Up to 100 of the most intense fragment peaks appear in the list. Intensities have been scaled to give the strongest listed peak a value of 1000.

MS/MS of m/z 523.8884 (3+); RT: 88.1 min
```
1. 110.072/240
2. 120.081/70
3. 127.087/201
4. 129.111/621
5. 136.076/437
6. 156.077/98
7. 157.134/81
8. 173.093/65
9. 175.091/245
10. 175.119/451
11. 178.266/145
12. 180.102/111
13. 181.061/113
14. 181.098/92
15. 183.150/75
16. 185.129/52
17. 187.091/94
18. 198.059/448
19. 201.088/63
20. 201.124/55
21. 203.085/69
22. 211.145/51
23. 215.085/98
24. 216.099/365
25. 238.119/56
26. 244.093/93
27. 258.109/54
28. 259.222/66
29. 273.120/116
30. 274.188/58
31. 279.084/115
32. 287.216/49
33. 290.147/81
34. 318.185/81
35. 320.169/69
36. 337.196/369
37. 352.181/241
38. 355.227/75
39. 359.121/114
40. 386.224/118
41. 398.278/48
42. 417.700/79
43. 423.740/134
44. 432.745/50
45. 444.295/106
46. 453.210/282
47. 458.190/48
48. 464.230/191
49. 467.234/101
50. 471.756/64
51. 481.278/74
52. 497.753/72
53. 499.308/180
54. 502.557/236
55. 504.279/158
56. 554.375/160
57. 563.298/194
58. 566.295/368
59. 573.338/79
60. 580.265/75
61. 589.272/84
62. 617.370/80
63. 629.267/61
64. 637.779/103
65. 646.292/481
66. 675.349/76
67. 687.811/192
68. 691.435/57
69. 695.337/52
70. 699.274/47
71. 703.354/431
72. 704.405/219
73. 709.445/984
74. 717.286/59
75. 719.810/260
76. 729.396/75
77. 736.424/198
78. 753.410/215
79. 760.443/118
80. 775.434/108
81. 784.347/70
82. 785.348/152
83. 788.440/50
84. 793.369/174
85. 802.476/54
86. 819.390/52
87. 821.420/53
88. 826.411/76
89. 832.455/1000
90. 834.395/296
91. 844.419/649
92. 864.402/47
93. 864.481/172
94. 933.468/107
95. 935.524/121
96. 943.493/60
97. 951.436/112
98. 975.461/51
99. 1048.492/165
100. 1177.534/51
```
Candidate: MM[Oxidation]NEDVMHLYDR [90%]; M[Oxidation]MNEDVMHLYDR [5%]
The fragments leave the site open.
Formula: C64H100N18O22S3 | Cleavages seen: 11 of 11 | Precursor neutral mass: 1568.643 Da
Peak labels for the first candidate: 110.072 is immonium H, 136.076 is immonium Y, 175.119 is y1, 215.085 is b2-CH4SO, 273.120 is y2-NH3, 279.084 is b2, 290.147 is y2, 352.181 is y5^2, 359.121 is internal-NED, 417.700 is y6^2, 453.210 is y3, 458.190 is internal-NEDV, 467.234 is y7^2, 502.557 is parent-CH4SO^3, 566.295 is y4, 580.265 is y9-H2O^2, 589.272 is y9^2, 637.779 is y10-NH3^2, 646.292 is y10^2, 687.811 is y11-CH4SO^2, 703.354 is y5, 719.810 is y11^2, 834.395 is y6, 933.468 is y7, 1048.492 is y8, 1177.534 is y9

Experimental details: This sample is of Rhizobium etli CFN 42 origin. Experimental condition: strain: CFN42; material: free-living cells; setting: free-living culture; time: 6 h growth; medium: minimal medium with ammonium chloride and succinate. Protein cleavage by trypsin. For these measurements the instrument was LTQ and fragmentation was done by HCD.